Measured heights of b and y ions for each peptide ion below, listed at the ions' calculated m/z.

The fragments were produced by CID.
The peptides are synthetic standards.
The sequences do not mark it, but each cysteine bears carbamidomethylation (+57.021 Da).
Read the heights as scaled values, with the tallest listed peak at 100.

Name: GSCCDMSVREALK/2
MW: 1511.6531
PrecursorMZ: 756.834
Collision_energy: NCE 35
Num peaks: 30
260.197 10 y2+
305.091 7 b3+
331.234 10 y3+
358.227 2 y6++
460.277 10 y4+
465.122 5 b4+
467.263 7 y8++
524.776 5 y9++
527.199 5 b9++
580.149 29 b5+
591.720 12 b10++
604.792 21 y10++
616.378 48 y5+
627.239 19 b11++
683.781 5 b12++
684.807 71 y11++
711.190 36 b6+
715.446 24 y6+
728.323 43 y12++
798.221 5 b7+
802.478 40 y7+
897.290 3 b8+
933.519 100 y8+
1048.546 24 y9+
1053.391 14 b9+
1182.434 28 b10+
1208.576 21 y10+
1253.471 59 b11+
1366.555 98 b12+
1368.607 3 y11+

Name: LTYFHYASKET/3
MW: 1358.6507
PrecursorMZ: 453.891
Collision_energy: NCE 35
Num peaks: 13
215.139 15 b2+
331.668 1 b5++
349.671 2 y6++
418.201 6 y7++
464.235 2 y4+
491.735 9 y8++
492.235 7 b8++
535.272 3 y5+
556.282 1 b9++
573.267 100 y9++
620.803 3 b10++
623.791 34 y10++
698.336 3 y6+

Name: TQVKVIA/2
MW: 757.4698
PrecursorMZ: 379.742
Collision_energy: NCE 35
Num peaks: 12
203.139 6 y2+
229.142 3 b4++
230.114 54 b2+
302.207 12 y3+
329.182 12 b3+
335.218 52 b6++
430.302 14 y4+
457.277 2 b4+
529.371 100 y5+
556.345 17 b5+
657.429 1 y6+
669.429 40 b6+

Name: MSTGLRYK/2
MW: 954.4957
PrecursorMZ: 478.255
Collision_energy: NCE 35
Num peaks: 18
147.113 4 y1+
219.080 18 b2+
310.176 10 y2+
318.695 4 y5++
320.127 3 b3+
323.671 1 b6++
369.219 100 y6++
377.149 2 b4+
405.202 3 b7++
412.735 90 y7++
466.277 22 y3+
490.233 1 b5+
579.361 18 y4+
636.383 75 y5+
646.334 16 b6+
737.430 97 y6+
809.397 24 b7+
824.462 65 y7+

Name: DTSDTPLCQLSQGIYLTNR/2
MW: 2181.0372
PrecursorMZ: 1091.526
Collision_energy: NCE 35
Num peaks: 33
390.210 21 y3+
419.141 1 b4+
503.294 26 y4+
520.189 9 b5+
617.241 1 b6+
666.357 100 y5+
726.867 4 y12++
730.325 7 b7+
779.441 8 y6+
783.409 1 y13++
831.935 76 y14++
836.462 66 y7+
882.459 31 y15++
890.356 9 b8+
939.973 5 y16++
964.521 23 y8+
983.489 11 y17++
1018.415 9 b9+
1034.012 7 y18++
1051.553 69 y9+
1131.499 28 b10+
1164.637 24 y10+
1218.531 9 b11+
1292.696 21 y11+
1346.589 22 b12+
1403.611 4 b13+
1452.726 28 y12+
1516.695 48 b14+
1565.810 3 y13+
1662.863 36 y14+
1679.758 20 b15+
1792.842 19 b16+
1893.890 6 b17+

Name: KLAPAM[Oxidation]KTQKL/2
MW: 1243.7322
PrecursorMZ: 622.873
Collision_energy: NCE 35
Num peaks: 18
260.197 9 y2+
313.223 28 b3+
466.765 20 y8++
481.313 5 b5+
489.303 5 y4+
493.279 4 b9++
502.284 39 y9++
557.326 100 b10++
558.826 16 y10++
617.398 4 y5+
756.444 4 b7+
764.433 4 y6+
835.471 6 y7+
857.491 3 b8+
932.523 53 y8+
985.550 11 b9+
1003.560 18 y9+
1116.645 4 y10+

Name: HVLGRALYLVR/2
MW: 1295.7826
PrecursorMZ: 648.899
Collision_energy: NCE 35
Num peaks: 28
237.135 37 b2+
274.187 3 y2+
282.174 1 b5++
317.693 1 b6++
332.213 27 y5++
350.219 6 b3+
374.235 6 b7++
387.271 4 y3+
407.240 3 b4+
445.782 6 y7++
455.767 21 b8++
474.293 9 y8++
512.309 42 b9++
530.835 20 y9++
550.335 14 y4+
561.843 21 b10++
563.341 39 b5+
580.369 21 y10++
634.378 31 b6+
663.419 8 y5+
734.456 38 y6+
747.462 13 b7+
890.557 3 y7+
910.526 19 b8+
947.578 6 y8+
1023.610 34 b9+
1060.663 11 y9+
1122.678 100 b10+

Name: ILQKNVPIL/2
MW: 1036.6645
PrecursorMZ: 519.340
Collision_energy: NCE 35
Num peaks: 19
227.175 35 b2+
242.168 2 b4++
245.186 6 y2+
342.239 97 y3+
355.234 14 b3+
397.250 80 b7++
406.255 32 y7++
441.307 9 y4+
453.792 88 b8++
462.797 55 y8++
483.329 8 b4+
555.350 2 y5+
597.372 3 b5+
683.445 37 y6+
696.440 100 b6+
793.493 13 b7+
811.504 100 y7+
906.577 17 b8+
924.588 7 y8+

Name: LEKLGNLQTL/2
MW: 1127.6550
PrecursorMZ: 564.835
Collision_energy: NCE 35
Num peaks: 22
233.150 63 y2+
243.134 46 b2+
328.192 1 b6++
361.208 22 y3+
371.229 24 b3+
384.734 1 b7++
443.771 6 y8++
448.764 13 b8++
474.292 18 y4+
484.313 39 b4+
499.287 53 b9++
508.293 25 y9++
541.334 37 b5+
588.335 9 y5+
645.357 17 y6+
655.377 42 b6+
758.441 70 y7+
768.461 35 b7+
886.536 100 y8+
896.520 93 b8+
997.568 9 b9+
1015.578 9 y9+

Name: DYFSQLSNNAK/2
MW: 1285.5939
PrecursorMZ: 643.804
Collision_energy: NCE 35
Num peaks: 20
218.150 4 y2+
279.098 29 b2+
332.193 10 y3+
387.709 2 y7++
426.166 29 b3+
431.225 2 y8++
446.236 32 y4+
504.759 43 y9++
513.198 17 b4+
533.268 100 y5+
586.291 5 y10++
646.352 1 y6+
754.341 58 b6+
774.410 29 y7+
841.373 19 b7+
861.442 76 y8+
955.416 5 b8+
1008.511 41 y9+
1069.458 11 b9+
1140.496 13 b10+

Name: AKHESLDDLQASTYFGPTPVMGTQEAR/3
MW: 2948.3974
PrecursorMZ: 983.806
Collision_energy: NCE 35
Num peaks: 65
331.167 4 y6++
337.198 1 b3+
375.199 5 y3+
391.196 3 b7++
396.687 3 y7++
446.221 2 y8++
448.709 2 b8++
466.241 2 b4+
494.748 12 y9++
503.257 7 y4+
505.251 1 b9++
545.271 5 y10++
553.273 7 b5+
569.280 7 b10++
593.798 13 y11++
604.305 9 y5+
604.799 8 b11++
622.309 20 y12++
648.315 7 b12++
661.326 12 y6+
666.357 6 b6+
695.843 10 y13++
698.839 10 b13++
777.375 3 y14++
780.370 39 b14++
781.384 12 b7+
792.367 40 y7+
827.898 21 y15++
853.905 54 b15++
871.414 6 y16++
882.415 100 b16++
891.435 30 y8+
896.411 16 b8+
906.933 17 y17++
930.942 13 b17++
970.962 39 y18++
988.488 19 y9+
1009.495 11 b9+
1027.504 4 y19++
1029.992 9 b19++
1079.526 20 b20++
1085.018 8 y20++
1089.536 8 y10+
1137.553 13 b10+
1142.531 11 y21++
1145.046 15 b21++
1173.557 13 b22++
1186.589 55 y11+
1208.591 12 b11+
1224.081 17 b23++
1242.589 10 y23++
1243.610 70 y12+
1288.110 8 b24++
1295.623 14 b12+
1352.632 18 b25++
1375.640 7 y25++
1388.150 5 b26++
1390.678 26 y13+
1396.670 10 b13+
1439.687 2 y26++
1553.742 6 y14+
1559.734 11 b14+
1654.789 2 y15+
1706.802 9 b15+
1763.823 8 b16+

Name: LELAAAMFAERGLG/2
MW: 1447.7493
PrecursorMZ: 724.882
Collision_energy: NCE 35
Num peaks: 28
243.134 1 b2+
246.145 1 y3+
356.218 1 b3+
402.246 6 y4+
427.255 2 b4+
440.721 1 y8++
498.292 4 b5+
511.758 1 y10++
531.289 7 y5+
547.277 1 y11++
569.329 7 b6+
602.326 31 y6+
603.819 8 y12++
630.824 100 b12++
668.340 7 y13++
687.366 48 b13++
700.370 12 b7+
749.394 10 y7+
847.438 7 b8+
880.435 8 y8+
918.475 6 b9+
951.472 7 y9+
1022.509 4 y10+
1047.518 6 b10+
1093.546 3 y11+
1203.619 13 b11+
1206.630 2 y12+
1260.641 27 b12+